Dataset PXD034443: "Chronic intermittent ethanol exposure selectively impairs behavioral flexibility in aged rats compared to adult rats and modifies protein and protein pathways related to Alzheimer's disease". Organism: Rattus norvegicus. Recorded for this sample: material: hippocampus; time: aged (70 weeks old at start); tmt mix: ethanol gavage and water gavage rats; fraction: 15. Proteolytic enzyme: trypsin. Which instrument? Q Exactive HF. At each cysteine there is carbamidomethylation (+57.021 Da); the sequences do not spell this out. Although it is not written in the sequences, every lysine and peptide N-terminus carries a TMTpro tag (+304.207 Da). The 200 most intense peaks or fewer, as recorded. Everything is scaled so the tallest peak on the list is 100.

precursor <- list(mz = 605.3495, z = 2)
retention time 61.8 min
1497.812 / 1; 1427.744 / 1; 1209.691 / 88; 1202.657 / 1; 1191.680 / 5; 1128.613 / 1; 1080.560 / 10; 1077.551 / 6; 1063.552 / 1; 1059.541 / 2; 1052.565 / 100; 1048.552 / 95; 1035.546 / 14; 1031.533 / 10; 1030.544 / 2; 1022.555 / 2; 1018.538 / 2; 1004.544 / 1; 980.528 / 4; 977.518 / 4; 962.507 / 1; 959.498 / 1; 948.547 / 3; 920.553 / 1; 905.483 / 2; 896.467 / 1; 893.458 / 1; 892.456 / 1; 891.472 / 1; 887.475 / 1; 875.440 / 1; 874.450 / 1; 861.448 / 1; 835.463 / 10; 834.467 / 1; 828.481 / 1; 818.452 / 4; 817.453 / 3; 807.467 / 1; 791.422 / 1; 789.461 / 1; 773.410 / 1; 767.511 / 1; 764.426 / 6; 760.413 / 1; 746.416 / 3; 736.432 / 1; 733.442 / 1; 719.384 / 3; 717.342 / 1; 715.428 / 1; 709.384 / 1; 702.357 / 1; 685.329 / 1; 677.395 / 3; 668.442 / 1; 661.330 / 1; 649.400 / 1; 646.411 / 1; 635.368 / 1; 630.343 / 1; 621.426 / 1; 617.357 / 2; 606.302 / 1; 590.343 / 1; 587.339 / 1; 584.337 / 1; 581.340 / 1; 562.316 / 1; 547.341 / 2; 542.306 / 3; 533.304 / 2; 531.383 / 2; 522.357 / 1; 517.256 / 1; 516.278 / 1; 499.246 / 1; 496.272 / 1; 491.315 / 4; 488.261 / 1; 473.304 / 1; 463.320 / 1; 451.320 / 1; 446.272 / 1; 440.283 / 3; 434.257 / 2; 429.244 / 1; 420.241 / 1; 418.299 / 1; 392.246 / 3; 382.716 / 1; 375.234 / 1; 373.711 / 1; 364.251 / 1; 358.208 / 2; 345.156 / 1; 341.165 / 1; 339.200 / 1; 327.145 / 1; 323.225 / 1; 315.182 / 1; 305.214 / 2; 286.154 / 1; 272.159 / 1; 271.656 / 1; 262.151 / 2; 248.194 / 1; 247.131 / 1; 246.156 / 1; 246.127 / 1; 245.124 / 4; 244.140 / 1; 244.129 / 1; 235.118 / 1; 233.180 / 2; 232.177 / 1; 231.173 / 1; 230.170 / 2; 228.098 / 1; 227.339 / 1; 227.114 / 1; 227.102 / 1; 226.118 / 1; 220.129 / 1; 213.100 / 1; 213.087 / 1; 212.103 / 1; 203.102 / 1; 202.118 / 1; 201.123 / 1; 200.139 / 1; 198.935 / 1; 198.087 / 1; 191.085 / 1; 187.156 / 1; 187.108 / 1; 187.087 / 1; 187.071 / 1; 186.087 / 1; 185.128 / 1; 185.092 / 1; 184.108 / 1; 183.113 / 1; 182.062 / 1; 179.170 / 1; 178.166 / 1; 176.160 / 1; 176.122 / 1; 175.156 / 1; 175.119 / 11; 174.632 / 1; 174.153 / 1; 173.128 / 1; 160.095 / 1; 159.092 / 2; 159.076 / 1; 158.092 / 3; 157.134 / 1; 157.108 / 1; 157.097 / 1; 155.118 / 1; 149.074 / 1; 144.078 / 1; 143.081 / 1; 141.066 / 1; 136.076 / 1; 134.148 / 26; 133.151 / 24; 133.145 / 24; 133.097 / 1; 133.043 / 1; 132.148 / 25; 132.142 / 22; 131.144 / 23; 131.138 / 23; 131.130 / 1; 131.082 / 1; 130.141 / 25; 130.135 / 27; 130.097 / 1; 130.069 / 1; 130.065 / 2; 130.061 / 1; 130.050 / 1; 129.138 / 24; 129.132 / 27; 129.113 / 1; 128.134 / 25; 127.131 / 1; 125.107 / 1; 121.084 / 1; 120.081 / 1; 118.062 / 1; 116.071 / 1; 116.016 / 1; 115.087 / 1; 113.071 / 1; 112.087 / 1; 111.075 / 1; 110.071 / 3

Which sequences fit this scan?
SVWSALSR
Probability correct: 99%

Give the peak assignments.
precursor = 1209.691 | reporter ion = 129.132 | reporter ion = 130.135 | reporter ion = 134.148 | reporter ion = 128.134 | reporter ion = 130.141 | reporter ion = 132.148 | reporter ion = 133.145 | reporter ion = 129.138 | reporter ion = 133.151 | reporter ion = 131.138 | reporter ion = 131.144 | reporter ion = 132.142 | y1 = 175.119 | b5 = 835.463 | b4 = 764.426 | b2 = 491.315 | y2-NH3 = 245.124 | y7 = 818.452 | y6 = 719.384 | b3 = 677.395 | b5-H2O = 817.453 | b4-H2O = 746.416 | b1 = 392.246 | b6 = 948.547 | y1-NH3 = 158.092 | imm. W = 159.092 | y5 = 533.304 | y3-NH3 = 358.208 | tag ion = 305.214 | y2 = 262.151 | y6-NH3 = 702.357 | imm. R-NH3 = 112.087 | y4 = 446.272 | a5 = 807.467 | y4-NH3 = 429.244 | y3 = 375.234 | a2 = 463.320 | a3 = 649.400 | a6 = 920.553 | y2-NH3 M+1 = 246.127 | b2-H2O = 473.304 | a4 = 736.432 | a1 = 364.251 | y1-H2O = 157.108 | y5-NH3 = 516.278 | imm. R = 129.113 | reporter ion = 127.131 | y1 M+1 = 176.122 | y2-H2O = 244.140 | imm. W M+1 = 160.095 | y2-NH3 M+2 = 247.131

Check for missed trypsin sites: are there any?
Missed sites: 0.